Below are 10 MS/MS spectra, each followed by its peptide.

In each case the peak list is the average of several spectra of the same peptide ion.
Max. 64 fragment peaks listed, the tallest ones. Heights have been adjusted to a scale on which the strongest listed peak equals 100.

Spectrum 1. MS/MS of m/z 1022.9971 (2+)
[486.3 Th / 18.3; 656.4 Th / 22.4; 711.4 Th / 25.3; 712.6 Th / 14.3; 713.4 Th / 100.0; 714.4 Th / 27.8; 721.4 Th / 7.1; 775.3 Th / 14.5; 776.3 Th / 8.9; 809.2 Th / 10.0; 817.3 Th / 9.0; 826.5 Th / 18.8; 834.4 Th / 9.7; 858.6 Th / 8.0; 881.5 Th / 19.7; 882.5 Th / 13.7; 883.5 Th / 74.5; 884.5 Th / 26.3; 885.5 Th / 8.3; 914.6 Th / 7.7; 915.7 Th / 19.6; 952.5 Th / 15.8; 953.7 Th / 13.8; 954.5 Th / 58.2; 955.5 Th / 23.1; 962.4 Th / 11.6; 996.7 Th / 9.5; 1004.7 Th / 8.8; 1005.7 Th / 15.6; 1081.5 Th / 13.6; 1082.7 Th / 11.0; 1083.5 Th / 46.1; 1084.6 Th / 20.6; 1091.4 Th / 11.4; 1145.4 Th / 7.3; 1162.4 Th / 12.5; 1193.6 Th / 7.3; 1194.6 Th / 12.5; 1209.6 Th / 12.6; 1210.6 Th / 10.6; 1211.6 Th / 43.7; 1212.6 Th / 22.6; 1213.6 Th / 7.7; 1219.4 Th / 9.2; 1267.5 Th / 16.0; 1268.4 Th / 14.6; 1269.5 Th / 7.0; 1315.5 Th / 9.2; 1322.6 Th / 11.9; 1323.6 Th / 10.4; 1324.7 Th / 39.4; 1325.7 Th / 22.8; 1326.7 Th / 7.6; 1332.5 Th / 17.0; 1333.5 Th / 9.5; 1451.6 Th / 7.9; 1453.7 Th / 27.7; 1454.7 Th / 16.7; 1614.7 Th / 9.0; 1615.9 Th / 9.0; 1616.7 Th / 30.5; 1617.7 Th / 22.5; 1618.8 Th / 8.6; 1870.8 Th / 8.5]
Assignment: SQNVYELQEAGIGGICHAR
Estimated confidence: confident, 99%
Other possibilities: nothing close
Matched intensity: 68%
From protein: Vitellogenin-2 (VTG2, P02845)
Ions assigned:
y4+ 486.3
y6+ 656.4
y7+ 713.4
y7+ isotope 714.4
b6+ 721.4
y15++ 809.2
b7-NH3+ 817.3
y8+ 826.5
b7+ 834.4
y16++ 858.6
y9+ 883.5
y9+ isotope 884.5
y17++ 915.7
y10+ 954.5
y10+ isotope 955.5
b8+ 962.4
y11+ 1083.5
y11+ isotope 1084.6
b9+ 1091.4
b10-NH3+ 1145.4
b10+ 1162.4
y12-H2O+ 1193.6
y12-NH3+ 1194.6
y12+ 1211.6
y12+ isotope 1212.6
y13+ 1324.7
y13+ isotope 1325.7
y14+ 1453.7
y14+ isotope 1454.7
y15+ 1616.7
y15+ isotope 1617.7
b18+ 1870.8

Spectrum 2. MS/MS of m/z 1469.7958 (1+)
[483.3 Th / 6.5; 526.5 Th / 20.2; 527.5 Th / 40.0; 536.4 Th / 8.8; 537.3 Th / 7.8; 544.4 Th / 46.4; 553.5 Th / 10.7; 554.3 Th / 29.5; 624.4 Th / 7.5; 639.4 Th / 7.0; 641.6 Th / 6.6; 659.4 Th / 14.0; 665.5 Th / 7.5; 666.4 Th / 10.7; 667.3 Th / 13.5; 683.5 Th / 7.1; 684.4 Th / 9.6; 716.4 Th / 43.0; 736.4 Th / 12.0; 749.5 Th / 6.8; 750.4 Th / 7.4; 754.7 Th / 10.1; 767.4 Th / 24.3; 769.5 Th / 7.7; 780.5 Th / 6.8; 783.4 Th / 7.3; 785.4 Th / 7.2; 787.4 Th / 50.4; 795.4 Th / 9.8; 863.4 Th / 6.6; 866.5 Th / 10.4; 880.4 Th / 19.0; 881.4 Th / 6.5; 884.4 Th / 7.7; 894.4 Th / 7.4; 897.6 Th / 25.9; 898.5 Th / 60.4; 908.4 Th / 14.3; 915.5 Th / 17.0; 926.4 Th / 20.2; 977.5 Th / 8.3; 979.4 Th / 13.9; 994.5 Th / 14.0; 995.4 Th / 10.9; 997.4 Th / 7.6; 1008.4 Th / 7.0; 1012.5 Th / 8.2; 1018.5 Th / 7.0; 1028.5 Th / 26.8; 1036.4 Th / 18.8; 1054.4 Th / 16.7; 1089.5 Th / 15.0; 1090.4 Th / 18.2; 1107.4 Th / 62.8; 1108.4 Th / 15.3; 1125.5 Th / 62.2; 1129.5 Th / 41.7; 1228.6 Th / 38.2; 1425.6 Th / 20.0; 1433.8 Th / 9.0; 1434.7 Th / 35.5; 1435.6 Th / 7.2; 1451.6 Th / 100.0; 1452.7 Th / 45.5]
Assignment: IQVTIQAGDQAPTK
Estimated confidence: confident, 99%
Other possibilities: nothing close
Matched intensity: 53%
From protein: Vitellogenin-1 (VTG1, P87498)
Ions assigned:
y5+ 544.4
y6+ 659.4
y7+ 716.4
b7-H2O+ 736.4
y8+ 787.4
a9+ 898.5
b9-H2O+ 908.4
y9+ 915.5
b9+ 926.4
y10+ 1028.5
b10-H2O+ 1036.4
b10+ 1054.4
b11-H2O+ 1107.4
b11-H2O+ isotope 1108.4
b11+ 1125.5
y11+ 1129.5
y12+ 1228.6
p-H2O+ 1451.6

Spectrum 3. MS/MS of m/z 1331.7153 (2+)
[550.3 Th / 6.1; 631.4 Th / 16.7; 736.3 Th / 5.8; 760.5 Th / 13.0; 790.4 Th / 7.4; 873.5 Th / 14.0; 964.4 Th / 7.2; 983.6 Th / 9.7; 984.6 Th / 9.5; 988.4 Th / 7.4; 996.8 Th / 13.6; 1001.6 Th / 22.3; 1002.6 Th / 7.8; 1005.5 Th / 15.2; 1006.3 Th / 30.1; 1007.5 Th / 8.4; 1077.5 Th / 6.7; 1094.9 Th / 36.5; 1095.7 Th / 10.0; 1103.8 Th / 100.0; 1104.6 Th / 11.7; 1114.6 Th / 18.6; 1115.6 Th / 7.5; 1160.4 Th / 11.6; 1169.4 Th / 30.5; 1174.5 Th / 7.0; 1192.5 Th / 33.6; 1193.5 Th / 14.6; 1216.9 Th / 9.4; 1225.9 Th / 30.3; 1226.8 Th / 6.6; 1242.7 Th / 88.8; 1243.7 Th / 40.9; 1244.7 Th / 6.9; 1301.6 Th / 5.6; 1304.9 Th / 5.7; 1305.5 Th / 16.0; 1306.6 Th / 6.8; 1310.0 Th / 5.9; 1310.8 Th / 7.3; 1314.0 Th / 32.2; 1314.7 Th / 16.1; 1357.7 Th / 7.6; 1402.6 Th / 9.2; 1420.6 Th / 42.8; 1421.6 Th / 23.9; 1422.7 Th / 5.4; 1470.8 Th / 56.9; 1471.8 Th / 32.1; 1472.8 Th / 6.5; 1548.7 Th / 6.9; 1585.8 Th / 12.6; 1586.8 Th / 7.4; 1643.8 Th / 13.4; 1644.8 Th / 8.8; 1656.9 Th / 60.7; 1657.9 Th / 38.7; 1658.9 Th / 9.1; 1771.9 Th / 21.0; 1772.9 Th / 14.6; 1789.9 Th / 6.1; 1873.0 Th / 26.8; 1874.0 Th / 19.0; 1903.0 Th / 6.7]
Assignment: IVLMPVHTDADIDKIQLEIQAGSR
Estimated confidence: confident, 99%
Other possibilities: nothing close
Matched intensity: 79%
From protein: Vitellogenin-2 (VTG2, P02845)
Ions assigned:
y6+ 631.4
y7+ 760.5
b7+ 790.4
y8+ or b8-H2O+ 873.5
y9-H2O+ 983.6
b9-H2O+ 988.4
y9+ 1001.6
y9+ isotope 1002.6
y18++ 1005.5
b9+ 1006.3
b10+ 1077.5
y20++ 1103.8
y10+ 1114.6
y10+ isotope 1115.6
y21++ 1169.4
b11-H2O+ 1174.5
b11+ 1192.5
b11+ isotope 1193.5
y22-H2O++ 1216.9
y22++ 1225.9
y11+ 1242.7
y11+ isotope 1243.7
b12+ 1305.5
b12+ isotope 1306.6
y12+ 1357.7
b13-H2O+ 1402.6
b13+ 1420.6
b13+ isotope 1421.6
y13+ 1470.8
y13+ isotope 1471.8
b14+ 1548.7
y14+ 1585.8
y14+ isotope 1586.8
b15-H2O+ 1643.8
y15+ 1656.9
y15+ isotope 1657.9
y16+ 1771.9
b16+ 1789.9
y17+ 1873.0
y17+ isotope 1874.0
b17+ 1903.0

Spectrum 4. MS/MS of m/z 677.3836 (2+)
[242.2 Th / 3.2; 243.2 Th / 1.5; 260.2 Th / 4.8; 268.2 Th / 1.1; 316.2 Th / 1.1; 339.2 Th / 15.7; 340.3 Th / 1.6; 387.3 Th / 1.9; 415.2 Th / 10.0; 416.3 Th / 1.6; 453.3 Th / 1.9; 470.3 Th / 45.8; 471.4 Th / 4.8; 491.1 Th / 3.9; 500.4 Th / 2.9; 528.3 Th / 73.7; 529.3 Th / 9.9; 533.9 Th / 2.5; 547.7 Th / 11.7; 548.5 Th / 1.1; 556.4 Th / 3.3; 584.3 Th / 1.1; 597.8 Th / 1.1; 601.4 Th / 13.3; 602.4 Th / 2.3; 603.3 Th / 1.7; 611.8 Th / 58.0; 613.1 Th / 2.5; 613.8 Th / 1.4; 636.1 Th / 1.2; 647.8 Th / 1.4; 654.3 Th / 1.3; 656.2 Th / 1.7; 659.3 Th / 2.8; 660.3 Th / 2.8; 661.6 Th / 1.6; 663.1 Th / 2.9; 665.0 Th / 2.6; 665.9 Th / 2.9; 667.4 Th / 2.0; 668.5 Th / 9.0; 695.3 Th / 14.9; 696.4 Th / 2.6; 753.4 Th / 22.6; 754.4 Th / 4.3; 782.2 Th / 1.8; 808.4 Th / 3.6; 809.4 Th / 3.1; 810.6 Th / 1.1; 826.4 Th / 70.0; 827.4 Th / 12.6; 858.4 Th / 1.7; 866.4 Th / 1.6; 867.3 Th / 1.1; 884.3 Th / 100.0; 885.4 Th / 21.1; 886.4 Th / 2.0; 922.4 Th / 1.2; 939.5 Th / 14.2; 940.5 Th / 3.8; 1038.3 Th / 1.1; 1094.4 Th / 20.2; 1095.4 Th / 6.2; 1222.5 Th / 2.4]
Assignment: FPAVLPQMPLQL
Estimated confidence: confident, 99%
Other possibilities: nothing close
Matched intensity: 73%
From protein: Vitellogenin-2 (VTG2, P02845)
Ions assigned:
y2-H2O+ 242.2
y2+ 260.2
b4+ 415.2
b4+ isotope 416.3
y4+ 470.3
y4+ isotope 471.4
a5+ 500.4
b5+ 528.3
b5+ isotope 529.3
y5+ 601.4
y5+ isotope 602.4
p-H2O++ 668.5
b7+ 753.4
b7+ isotope 754.4
y7-H2O+ 808.4
y7+ 826.4
y7+ isotope 827.4
b8+ 884.3
b8+ isotope 885.4
y8+ 939.5
y8+ isotope 940.5
b10+ 1094.4
b10+ isotope 1095.4
b11+ 1222.5

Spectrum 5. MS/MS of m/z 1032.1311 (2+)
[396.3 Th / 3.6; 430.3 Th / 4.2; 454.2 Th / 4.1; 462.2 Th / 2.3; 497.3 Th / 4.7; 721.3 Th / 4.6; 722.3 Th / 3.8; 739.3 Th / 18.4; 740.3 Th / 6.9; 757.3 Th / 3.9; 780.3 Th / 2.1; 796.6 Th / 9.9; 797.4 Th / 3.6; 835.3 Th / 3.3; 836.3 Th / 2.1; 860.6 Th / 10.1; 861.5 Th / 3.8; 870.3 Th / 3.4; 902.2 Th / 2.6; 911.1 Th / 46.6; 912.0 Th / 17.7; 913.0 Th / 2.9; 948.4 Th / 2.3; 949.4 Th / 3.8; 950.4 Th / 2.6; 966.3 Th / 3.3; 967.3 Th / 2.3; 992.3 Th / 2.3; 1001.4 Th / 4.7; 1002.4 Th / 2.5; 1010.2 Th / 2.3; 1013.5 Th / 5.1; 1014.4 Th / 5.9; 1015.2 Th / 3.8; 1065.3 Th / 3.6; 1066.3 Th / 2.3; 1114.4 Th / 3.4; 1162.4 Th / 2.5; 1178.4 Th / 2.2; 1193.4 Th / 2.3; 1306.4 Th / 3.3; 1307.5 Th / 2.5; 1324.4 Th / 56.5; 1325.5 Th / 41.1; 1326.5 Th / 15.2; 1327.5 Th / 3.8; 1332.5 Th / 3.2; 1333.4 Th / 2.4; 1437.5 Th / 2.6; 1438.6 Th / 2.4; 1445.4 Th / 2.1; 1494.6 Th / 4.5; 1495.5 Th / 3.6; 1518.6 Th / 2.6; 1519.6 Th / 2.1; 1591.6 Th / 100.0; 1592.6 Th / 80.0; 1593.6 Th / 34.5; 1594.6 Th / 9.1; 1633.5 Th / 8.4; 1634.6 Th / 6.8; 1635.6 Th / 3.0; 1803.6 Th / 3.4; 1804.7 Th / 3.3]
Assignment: LETKPGLPILMILVDAVLK
Estimated confidence: confident, 99%
Other possibilities: nothing close
Matched intensity: 69%
From protein: Vitellogenin-1 (VTG1, P87498)
Ions assigned:
b4-H2O+ 454.2
b7-H2O+ 721.3
b7+ or y7-H2O+ 739.3
y7+ 757.3
y15++ 796.6
y16++ 860.6
y8+ 870.3
y17++ 911.1
b9+ 949.4
b9+ isotope 950.4
y9+ 1001.4
y9+ isotope 1002.4
y10+ 1114.4
b11+ 1193.4
y12+ 1324.4
y12+ isotope 1325.5
y14+ 1494.6
y14+ isotope 1495.5
b14+ 1518.6
b14+ isotope 1519.6
y15+ 1591.6
y15+ isotope 1592.6
b15+ 1633.5
b15+ isotope 1634.6

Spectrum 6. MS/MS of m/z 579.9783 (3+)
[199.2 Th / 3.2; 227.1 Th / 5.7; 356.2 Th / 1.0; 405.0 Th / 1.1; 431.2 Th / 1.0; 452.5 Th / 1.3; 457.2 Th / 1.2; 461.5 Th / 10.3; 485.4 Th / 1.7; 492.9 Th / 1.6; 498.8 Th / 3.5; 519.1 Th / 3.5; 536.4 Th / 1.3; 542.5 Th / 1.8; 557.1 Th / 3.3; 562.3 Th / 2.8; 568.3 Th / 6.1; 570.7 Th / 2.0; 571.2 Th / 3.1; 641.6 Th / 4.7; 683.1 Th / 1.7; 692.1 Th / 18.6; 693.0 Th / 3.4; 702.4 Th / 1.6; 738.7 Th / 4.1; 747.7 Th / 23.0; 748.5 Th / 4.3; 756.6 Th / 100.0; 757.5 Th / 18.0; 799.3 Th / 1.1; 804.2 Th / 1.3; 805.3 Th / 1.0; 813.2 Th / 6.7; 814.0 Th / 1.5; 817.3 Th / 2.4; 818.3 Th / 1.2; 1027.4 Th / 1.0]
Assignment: LLETNMDIHADIKPK
Estimated confidence: confident, 99%
Other possibilities: nothing close
Matched intensity: 70%
Ions assigned:
a2+ 199.2
b3+ 356.2
b4+ 457.2
y8++ or y12+++ 461.5
b5+ 571.2
y11++ 641.6
y12++ 692.1
b13++ or y13-H2O++ 747.7
y13++ 756.6
y14++ 813.2
b7+ 817.3
b7+ isotope 818.3

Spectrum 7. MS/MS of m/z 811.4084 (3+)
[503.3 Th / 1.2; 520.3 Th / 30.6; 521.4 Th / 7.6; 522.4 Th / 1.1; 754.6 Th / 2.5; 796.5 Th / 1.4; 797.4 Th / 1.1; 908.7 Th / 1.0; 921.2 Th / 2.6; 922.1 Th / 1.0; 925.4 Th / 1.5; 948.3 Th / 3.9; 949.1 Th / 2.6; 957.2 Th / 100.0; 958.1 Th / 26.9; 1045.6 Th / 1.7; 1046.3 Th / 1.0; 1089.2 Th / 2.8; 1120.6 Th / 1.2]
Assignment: VRSPQVEEYNGVWPRDPFTR
Estimated confidence: fairly confident, 90%
Other possibilities: nothing close
Matched intensity: 75%
From protein: Vitellogenin-2 (VTG2, P02845)
Ions assigned:
y4+ 520.3
y4+ isotope 521.4
y12++ 754.6
b16++ 957.2
y18++ 1089.2

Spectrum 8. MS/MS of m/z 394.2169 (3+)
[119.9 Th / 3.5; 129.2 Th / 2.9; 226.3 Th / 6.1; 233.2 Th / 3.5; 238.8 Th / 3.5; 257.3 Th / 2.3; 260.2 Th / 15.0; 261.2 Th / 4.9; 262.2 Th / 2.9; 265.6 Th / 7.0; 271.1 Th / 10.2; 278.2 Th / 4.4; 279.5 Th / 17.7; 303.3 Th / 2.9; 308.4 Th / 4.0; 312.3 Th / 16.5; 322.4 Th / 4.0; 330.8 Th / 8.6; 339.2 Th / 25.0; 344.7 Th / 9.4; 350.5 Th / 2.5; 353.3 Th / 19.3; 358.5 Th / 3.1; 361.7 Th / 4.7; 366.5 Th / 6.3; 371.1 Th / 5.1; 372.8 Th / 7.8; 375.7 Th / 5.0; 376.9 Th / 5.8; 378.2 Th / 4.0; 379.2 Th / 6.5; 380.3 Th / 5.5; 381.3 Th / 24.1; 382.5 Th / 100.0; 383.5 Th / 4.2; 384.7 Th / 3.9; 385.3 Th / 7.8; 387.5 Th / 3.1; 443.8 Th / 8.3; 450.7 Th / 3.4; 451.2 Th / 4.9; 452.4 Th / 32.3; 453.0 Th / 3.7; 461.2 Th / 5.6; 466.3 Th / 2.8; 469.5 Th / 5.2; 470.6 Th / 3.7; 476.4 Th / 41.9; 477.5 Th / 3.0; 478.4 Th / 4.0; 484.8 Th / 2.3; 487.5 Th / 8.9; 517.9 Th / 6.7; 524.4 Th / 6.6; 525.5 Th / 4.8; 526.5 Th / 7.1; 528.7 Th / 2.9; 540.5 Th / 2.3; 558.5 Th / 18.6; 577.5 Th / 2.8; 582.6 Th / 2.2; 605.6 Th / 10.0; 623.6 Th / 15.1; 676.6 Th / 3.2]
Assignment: KPFNAFTDLK
Estimated confidence: confident, 99%
Other possibilities: nothing close
Matched intensity: 30%
Ions assigned:
b2+ 226.3
y2+ 260.2
y5++ 312.3
b6++ 353.3
b8-H2O++ 452.4
y4+ 476.4
y4+ isotope 477.5
b4+ 487.5
b5+ 558.5
y5+ 623.6

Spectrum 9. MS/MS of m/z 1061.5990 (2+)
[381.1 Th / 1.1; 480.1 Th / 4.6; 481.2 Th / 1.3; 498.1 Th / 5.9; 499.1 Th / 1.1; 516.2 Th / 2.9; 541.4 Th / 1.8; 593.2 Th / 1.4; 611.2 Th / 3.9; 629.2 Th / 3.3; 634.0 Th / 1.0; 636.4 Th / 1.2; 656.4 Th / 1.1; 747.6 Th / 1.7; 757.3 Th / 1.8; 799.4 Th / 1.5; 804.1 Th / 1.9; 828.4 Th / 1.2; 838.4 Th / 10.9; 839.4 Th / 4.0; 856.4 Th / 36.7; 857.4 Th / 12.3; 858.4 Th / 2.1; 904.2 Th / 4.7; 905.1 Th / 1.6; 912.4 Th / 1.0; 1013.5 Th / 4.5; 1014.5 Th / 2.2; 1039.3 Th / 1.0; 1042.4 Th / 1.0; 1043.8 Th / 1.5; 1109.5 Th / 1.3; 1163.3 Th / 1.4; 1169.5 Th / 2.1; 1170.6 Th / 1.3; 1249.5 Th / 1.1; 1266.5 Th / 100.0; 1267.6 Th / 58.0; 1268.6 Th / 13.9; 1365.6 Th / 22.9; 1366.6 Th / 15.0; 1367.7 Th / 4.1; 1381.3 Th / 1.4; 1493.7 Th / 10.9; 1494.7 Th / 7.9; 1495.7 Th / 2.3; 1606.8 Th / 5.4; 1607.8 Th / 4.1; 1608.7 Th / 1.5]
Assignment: SIDTVIKVPGVTLYYQGLR
Estimated confidence: confident, 99%
Other possibilities: nothing close
Matched intensity: 85%
From protein: Vitellogenin-1 (VTG1, P87498)
Ions assigned:
b5-H2O+ 498.1
b5-H2O+ isotope 499.1
b5+ 516.2
b6-H2O+ 611.2
b6+ 629.2
b7+ 757.3
b8-H2O+ 838.4
b8+ 856.4
b8+ isotope 857.4
y16++ 904.2
y7+ 912.4
y8+ 1013.5
y8+ isotope 1014.5
b11+ 1109.5
y10+ 1169.5
y10+ isotope 1170.6
y11+ 1266.5
y11+ isotope 1267.6
y12+ 1365.6
y12+ isotope 1366.6
y13+ 1493.7
y13+ isotope 1494.7
y14+ 1606.8
y14+ isotope 1607.8

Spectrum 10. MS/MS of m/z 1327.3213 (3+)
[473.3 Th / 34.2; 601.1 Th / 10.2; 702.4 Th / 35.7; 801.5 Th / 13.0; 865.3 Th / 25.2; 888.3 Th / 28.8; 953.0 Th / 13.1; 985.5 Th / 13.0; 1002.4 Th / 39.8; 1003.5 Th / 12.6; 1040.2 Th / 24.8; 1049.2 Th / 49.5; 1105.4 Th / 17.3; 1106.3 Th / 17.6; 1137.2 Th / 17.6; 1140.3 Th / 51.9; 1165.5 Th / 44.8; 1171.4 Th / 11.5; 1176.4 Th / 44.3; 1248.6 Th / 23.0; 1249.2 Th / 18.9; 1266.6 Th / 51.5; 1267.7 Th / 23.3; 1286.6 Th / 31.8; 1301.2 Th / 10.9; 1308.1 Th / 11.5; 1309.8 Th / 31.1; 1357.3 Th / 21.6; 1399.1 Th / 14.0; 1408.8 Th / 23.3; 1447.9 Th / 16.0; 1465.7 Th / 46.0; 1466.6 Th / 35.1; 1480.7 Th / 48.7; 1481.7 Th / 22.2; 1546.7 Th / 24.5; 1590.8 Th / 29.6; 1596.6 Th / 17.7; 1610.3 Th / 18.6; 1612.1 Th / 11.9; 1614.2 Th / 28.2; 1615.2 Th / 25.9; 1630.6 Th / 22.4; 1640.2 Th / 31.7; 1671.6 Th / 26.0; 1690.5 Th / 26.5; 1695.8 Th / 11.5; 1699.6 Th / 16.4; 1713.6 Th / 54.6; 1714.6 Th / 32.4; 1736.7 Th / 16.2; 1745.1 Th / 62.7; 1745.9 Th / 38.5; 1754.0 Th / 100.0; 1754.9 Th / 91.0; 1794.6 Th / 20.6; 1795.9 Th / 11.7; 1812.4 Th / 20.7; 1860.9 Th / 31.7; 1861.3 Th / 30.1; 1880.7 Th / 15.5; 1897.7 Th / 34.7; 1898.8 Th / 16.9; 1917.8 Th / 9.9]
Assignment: QQNSYGGFASMQDTVVALQALAAYGAATYNSVTQNVIK
Estimated confidence: fairly confident, 90%
Other possibilities: nothing close
Matched intensity: 62%
From protein: Ovostatin (P20740)
Ions assigned:
y4+ 473.3
y6+ 702.4
y7+ 801.5
b8-NH3+ 865.3
y8+ 888.3
y9-NH3+ 985.5
y9+ 1002.4
y9+ isotope 1003.5
b10+ or b20-H2O++ 1040.2
b20++ 1049.2
b21++ 1105.4
y10+ 1165.5
b11+ 1171.4
b23++ 1176.4
y11-H2O+ 1248.6
b24-H2O++ 1249.2
y11+ 1266.6
y11+ isotope 1267.7
b25++ 1286.6
b28-H2O++ 1399.1
y14+ 1465.7
y14+ isotope 1466.6
b29-H2O++ 1480.7
b30++ 1546.7
b15-H2O+ 1596.6
y31-H2O++ 1614.2
b32-H2O++ 1630.6
b32++ 1640.2
b33++ 1690.5
b16+ 1713.6
b16+ isotope 1714.6
b34++ 1754.0
b36++ 1860.9
b18-NH3+ 1880.7
b18+ 1897.7
b18+ isotope 1898.8

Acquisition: The sample derives from Gallus gallus. Method used for fragmentation: CID. The fragment scans are low resolution (about ±0.5 m/z).